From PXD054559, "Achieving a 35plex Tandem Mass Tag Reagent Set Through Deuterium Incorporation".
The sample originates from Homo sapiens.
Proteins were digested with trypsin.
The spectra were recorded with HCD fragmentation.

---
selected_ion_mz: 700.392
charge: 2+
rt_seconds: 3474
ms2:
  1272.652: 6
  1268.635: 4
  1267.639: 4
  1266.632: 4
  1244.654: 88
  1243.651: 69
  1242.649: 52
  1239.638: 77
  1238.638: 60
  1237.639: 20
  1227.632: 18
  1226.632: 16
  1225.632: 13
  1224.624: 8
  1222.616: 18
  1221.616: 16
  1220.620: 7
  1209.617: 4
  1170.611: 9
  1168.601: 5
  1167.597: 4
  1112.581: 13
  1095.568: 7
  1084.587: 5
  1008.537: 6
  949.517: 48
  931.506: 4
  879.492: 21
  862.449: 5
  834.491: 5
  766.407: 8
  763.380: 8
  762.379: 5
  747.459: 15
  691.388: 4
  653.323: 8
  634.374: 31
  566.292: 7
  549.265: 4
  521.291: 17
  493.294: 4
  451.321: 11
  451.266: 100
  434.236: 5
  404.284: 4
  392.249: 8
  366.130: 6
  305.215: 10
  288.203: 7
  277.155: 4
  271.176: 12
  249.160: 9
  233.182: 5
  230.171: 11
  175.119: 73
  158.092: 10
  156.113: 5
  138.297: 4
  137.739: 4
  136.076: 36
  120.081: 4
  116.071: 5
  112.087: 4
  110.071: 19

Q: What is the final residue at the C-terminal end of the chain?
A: It is arginine (R).

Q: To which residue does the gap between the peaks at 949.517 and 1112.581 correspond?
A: The observed gap, 163.064, agrees with the residue mass of tyrosine (Y), 163.063.

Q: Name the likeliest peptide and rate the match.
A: (+304.21)-SELLSDYIR
Probability correct: 0.99

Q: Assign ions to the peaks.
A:
112.09 → Imm-R-NH3
136.08 → Imm-Y
158.09 → y_1-NH3
175.12 → y_1
249.16 → int. YI-CO
271.18 → y_2-NH3
277.16 → int. YI
288.20 → y_2
305.22 → tag ion
366.13 → int. SDY
392.25 → b_1
434.24 → y_3-NH3
451.27 → y_3
493.29 → a_2
521.29 → b_2
549.27 → y_4-NH3
566.29 → y_4
634.37 → b_3
653.32 → y_5
691.39 → prec-H2O++
747.46 → b_4
766.41 → y_6
834.49 → b_5
879.49 → y_7
931.51 → b_6-H2O
949.52 → b_6
1008.54 → y_8
1084.59 → a_7
1112.58 → b_7

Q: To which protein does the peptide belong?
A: Sorting nexin-2 (SNX2, O60749), residues 390 to 398.

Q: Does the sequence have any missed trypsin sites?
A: There are none.

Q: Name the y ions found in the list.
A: y1, y2, y3, y4, y5, y6, y7 and y8.

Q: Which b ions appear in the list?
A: b1, b2, b3, b4, b5, b6 and b7.